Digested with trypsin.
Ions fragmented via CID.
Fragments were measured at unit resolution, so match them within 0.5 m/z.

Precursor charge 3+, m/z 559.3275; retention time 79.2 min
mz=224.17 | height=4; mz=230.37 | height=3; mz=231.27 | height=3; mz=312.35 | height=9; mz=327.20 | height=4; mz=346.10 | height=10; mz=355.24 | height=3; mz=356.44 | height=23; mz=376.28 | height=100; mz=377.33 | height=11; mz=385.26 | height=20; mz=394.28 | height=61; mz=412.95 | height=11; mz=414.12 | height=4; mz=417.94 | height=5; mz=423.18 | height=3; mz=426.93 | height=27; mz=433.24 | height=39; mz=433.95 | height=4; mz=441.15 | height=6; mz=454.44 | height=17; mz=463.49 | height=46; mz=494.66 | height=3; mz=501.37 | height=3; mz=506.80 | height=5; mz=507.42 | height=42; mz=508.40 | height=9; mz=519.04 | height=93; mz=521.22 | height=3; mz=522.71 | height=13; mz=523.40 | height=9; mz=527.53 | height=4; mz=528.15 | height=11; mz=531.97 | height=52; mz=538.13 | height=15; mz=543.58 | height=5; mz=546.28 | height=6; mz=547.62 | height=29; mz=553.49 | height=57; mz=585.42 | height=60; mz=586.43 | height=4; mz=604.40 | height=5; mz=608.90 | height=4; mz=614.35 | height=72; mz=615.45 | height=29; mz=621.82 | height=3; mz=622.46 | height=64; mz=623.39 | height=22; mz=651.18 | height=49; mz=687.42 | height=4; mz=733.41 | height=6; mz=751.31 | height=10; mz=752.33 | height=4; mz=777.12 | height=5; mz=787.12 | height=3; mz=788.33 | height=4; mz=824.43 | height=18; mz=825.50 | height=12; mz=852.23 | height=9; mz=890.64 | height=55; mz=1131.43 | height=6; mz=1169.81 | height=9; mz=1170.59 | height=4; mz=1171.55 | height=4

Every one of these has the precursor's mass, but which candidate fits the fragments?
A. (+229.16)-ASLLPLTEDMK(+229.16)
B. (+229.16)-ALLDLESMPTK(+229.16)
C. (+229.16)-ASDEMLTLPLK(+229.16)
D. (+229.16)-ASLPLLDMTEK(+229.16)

A ((+229.16)-ASLLPLTEDMK(+229.16)). Count the b and y ions that match: 11 for A, 3 for B, 3 for C and 6 for D.

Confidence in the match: very high
Ion assignments: 356.44 (b5²⁺) | 376.28 (y1) | 377.33 (y1 iso1) | 412.95 (b6²⁺) | 426.93 (y5²⁺) | 454.44 (b7-H2O²⁺) | 463.49 (b7²⁺) | 501.37 (b3) | 507.42 (y2) | 508.40 (y2 iso1) | 519.04 (b8-H2O²⁺) | 522.71 (y7-H2O²⁺) | 528.15 (b8²⁺) | 531.97 (y7²⁺) | 553.49 (parent-H2O³⁺) | 585.42 (b9²⁺) | 604.40 (y3-H2O) | 614.35 (b4) | 615.45 (b4 iso1) | 622.46 (y3) | 623.39 (y3 iso1) | 651.18 (b10²⁺) | 733.41 (y4-H2O) | 751.31 (y4) | 752.33 (y4 iso1) | 824.43 (b6) | 825.50 (b6 iso1) | 852.23 (y5) | 1169.81 (b9)